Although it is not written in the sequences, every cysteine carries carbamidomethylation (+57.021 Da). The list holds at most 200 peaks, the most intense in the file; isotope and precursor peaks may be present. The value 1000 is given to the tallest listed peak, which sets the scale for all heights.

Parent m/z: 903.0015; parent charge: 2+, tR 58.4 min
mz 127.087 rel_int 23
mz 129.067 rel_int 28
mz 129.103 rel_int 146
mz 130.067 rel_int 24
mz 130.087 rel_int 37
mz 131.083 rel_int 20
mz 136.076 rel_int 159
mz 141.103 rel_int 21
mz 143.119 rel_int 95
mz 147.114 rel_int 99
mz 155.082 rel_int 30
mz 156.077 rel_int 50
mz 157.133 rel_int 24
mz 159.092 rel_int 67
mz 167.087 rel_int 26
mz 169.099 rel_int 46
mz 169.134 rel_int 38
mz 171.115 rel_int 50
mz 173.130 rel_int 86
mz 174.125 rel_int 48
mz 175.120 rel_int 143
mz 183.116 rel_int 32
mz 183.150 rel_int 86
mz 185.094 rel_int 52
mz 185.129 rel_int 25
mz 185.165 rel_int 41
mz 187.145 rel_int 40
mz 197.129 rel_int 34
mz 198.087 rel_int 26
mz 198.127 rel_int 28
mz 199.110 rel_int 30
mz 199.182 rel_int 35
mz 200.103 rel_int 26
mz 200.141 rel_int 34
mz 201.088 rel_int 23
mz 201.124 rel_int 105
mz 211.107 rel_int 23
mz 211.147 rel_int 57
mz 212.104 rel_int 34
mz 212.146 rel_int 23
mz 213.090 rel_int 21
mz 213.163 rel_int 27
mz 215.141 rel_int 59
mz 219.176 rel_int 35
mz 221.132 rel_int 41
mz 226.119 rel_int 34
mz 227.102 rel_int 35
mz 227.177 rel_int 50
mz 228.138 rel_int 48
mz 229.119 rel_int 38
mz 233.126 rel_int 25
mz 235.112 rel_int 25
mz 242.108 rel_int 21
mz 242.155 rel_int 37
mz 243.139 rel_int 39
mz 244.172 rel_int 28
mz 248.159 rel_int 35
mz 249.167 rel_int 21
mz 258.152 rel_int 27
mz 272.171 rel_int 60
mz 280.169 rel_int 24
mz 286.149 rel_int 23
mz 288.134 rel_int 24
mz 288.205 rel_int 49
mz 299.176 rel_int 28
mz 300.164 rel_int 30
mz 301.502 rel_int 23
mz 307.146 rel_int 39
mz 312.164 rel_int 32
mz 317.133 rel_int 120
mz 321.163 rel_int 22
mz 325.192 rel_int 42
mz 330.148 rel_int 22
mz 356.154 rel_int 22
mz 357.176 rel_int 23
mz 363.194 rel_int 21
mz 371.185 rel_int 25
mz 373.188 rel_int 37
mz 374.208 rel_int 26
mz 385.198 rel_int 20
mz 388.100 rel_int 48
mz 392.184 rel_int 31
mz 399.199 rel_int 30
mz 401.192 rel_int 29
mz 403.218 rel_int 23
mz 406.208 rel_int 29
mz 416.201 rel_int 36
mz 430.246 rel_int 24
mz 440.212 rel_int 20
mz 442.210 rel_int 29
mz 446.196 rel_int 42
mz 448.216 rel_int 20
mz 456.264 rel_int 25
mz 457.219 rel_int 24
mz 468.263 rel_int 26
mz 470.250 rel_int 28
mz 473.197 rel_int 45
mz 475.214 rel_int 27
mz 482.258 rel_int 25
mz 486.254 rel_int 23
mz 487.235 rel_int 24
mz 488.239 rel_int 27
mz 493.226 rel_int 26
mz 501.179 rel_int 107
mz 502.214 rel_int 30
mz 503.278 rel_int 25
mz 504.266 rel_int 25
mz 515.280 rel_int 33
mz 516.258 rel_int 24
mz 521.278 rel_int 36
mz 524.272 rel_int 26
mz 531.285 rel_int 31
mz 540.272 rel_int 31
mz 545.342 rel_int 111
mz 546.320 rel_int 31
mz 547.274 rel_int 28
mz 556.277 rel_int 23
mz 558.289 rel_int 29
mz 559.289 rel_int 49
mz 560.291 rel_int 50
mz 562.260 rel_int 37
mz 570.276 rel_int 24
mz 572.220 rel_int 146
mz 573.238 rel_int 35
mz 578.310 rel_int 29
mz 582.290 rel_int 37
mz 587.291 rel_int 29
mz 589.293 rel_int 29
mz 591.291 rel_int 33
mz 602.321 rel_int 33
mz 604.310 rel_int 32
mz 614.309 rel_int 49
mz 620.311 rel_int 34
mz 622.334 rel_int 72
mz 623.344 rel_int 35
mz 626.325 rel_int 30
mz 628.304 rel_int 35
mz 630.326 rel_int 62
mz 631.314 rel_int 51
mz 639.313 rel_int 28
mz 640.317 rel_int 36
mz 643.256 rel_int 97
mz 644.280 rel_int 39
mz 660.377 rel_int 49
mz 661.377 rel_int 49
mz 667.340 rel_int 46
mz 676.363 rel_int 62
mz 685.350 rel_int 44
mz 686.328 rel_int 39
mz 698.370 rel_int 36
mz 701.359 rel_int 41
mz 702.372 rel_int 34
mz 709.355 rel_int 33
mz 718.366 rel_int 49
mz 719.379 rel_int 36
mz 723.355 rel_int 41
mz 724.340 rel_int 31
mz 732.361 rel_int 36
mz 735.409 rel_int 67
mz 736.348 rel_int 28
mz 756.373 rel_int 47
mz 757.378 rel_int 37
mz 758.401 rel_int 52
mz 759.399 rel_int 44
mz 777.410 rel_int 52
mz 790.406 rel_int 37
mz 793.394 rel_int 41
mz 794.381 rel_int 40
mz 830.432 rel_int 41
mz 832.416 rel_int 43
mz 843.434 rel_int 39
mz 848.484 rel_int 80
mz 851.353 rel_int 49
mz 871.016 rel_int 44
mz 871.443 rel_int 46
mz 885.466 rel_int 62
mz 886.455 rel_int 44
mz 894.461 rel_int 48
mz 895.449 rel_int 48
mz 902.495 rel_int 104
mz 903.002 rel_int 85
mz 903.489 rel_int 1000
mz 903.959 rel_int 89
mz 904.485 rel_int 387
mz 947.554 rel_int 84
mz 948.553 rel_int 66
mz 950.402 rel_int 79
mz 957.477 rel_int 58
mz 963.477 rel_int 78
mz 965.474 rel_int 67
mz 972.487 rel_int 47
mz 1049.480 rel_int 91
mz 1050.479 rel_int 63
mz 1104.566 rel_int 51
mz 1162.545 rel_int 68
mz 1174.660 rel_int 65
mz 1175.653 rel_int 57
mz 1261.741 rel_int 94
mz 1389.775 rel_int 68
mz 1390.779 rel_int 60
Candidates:
1) K(+27.99)CVQSNIVLLTQAFR - 0.90
PTMs: formylation on K1; Theoretical neutral mass: 1803.9665 Da; Mass error: +12.1 ppm; Cleavages seen: 9 of 14; Species: Homo sapiens; Order taken from the database: K1-C2, S5-I7, Q12-F14
What each peak is: 129.103 (a1), 175.120 (y1), 317.133 (b2), 416.201 (b3), 521.278 (y4), 604.310 (y5-H2O), 622.334 (y5), 698.370 (b12-NH3++), 735.409 (y6), 848.484 (y7), 894.461 (precursor-NH3++), 947.554 (y8), 948.553 (y8 M+1), 957.477 (b8), 1261.741 (y11), 1389.775 (y12), 1390.779 (y12 M+1)

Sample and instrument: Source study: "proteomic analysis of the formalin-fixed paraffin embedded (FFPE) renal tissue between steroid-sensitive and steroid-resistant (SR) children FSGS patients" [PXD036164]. The sample was sourced from Homo sapiens. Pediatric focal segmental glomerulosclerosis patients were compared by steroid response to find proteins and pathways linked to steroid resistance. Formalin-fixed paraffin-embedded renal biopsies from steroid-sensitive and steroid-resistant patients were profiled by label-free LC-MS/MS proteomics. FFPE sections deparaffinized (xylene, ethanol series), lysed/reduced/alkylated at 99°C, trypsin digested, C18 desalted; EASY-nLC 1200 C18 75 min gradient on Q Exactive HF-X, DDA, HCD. Sample conditions: material: kidney biopsy, formalin-fixed paraffin-embedded; clinical group: focal segmental glomerulosclerosis (children). The digestion used trypsin. How were the ions fragmented? By HCD.